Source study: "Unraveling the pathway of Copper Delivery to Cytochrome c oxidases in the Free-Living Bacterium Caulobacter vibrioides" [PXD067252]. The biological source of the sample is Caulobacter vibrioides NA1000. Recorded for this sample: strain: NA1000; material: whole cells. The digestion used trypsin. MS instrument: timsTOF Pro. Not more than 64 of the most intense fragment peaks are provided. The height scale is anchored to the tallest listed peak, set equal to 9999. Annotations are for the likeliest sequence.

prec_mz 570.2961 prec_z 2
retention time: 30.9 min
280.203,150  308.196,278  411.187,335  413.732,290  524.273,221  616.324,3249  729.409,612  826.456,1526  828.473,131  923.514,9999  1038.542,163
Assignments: 308.20 = PPI internal, 411.19 = b_4, 413.73 = y_8++, 524.27 = b_5, 616.32 = y_6, 729.41 = y_7, 826.46 = y_8, 923.51 = y_9, 1038.54 = y_10
Suggested sequence: TDPPIPMAAAR
Posterior probability: 99%
Modifications: none
Theoretical neutral mass: 1138.5805 Da
Intensity explained: 98%
Bond coverage: 5 of 10
Measured neutral mass: 1138.578 Da
Order not fixed by the main ion series: P6-R11